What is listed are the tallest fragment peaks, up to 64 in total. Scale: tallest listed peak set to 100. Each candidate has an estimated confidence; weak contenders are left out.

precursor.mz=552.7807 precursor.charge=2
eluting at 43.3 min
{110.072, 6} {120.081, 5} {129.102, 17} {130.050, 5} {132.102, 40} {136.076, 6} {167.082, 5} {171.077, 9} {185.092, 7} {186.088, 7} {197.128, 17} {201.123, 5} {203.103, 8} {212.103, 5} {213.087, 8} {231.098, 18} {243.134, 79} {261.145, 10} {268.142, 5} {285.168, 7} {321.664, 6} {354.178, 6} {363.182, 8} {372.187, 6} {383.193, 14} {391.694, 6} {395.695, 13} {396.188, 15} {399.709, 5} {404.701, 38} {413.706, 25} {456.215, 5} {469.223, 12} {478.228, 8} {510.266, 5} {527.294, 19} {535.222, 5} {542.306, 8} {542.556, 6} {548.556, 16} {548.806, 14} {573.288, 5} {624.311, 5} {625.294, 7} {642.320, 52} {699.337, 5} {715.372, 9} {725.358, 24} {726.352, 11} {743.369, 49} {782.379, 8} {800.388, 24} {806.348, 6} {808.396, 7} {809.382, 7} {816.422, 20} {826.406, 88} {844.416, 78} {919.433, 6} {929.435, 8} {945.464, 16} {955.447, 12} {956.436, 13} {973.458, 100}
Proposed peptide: QRLEDTTEL
Conf.: 99%
Runners-up: none found
PTMs: none
Chemical formula: C45H77N13O19
Precursor mass error: +0.9 ppm
Matched intensity: 68%
Source protein: Type I iodothyronine deiodinase (DIO1, P49895)
Residues the ladder does not order: Q1-R2, L3-E4
Fragment annotation: 132.102 is y1; 185.092 is int. TT-H2O; 203.103 is int. TT; 213.087 is int. TE-H2O; 231.098 is int. TE; 243.134 is y2-H2O; 261.145 is y2; 268.142 is b2-NH3; 285.168 is b2; 321.664 is b5²⁺; 363.182 is b6-H2O²⁺; 372.187 is b6²⁺; 413.706 is b7-H2O²⁺; 478.228 is b8-H2O²⁺; 510.266 is b4-NH3; 527.294 is b4; 624.311 is b5-H2O; 625.294 is b5-NH3; 642.320 is b5; 715.372 is a6; 725.358 is b6-H2O; 743.369 is b6; 816.422 is a7; 826.406 is b7-H2O; 844.416 is b7; 945.464 is a8; 955.447 is b8-H2O; 956.436 is b8-NH3; 973.458 is b8

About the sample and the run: The origin of the sample is Homo sapiens. Sample conditions: extract: HLA-I bound peptides (immunoprecipitation). The samples were not digested with a protease. The instrument in this experiment was Orbitrap Fusion Lumos; ions were fragmented by HCD.